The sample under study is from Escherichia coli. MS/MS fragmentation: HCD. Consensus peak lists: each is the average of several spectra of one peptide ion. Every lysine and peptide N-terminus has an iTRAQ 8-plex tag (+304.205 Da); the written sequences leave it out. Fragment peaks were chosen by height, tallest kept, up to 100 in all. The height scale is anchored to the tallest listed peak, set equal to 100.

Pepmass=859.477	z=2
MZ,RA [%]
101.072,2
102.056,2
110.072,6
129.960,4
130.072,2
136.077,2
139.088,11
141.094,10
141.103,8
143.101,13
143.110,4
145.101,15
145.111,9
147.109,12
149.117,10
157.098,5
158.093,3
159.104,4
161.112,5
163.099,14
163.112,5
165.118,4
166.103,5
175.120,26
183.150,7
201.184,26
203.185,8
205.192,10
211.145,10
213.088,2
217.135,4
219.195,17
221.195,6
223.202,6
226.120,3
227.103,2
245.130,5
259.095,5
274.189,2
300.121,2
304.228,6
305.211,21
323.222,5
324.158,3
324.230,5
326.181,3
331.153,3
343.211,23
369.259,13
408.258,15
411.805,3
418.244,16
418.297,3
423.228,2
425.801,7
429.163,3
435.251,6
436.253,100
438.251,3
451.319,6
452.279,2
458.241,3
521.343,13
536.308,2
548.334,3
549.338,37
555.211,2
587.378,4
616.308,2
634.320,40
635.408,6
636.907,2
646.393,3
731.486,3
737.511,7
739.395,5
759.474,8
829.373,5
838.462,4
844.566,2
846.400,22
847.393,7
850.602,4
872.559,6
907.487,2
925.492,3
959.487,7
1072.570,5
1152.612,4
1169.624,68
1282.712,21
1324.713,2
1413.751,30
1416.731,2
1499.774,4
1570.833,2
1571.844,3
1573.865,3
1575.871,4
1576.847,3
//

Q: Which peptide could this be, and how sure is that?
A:
#1 MLPLLPDSEGSVR (very strong)

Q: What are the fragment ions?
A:
m/z 102.056: imm E
m/z 158.093: y1-NH3
m/z 175.120: y1
m/z 183.150: internal LP-CO
m/z 211.145: internal LP
m/z 213.088: internal PD
m/z 274.189: y2
m/z 300.121: internal PDS
m/z 305.211: whole tag
m/z 324.230: internal LPL
m/z 343.211: y3-H2O
m/z 408.258: a1
m/z 418.244: y4
m/z 429.163: internal PDSE
m/z 436.253: b1
m/z 521.343: a2
m/z 536.308: internal PLLPD
m/z 549.338: b2
m/z 616.308: y6-H2O
m/z 634.320: y6
m/z 646.393: b3
m/z 731.486: a4
m/z 759.474: b4
m/z 829.373: y8-NH3
m/z 844.566: a5
m/z 846.400: y8
m/z 847.393: y8 isotope
m/z 872.559: b5
m/z 959.487: y9
m/z 1072.570: y10
m/z 1169.624: y11
m/z 1282.712: y12

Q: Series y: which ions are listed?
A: y1, y2, y4, y6, y8, y9, y10, y11 and y12.

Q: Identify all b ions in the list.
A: b1, b2, b3, b4 and b5.

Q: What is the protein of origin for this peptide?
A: USG-1 protein (usg, P08390), residues 199 to 211.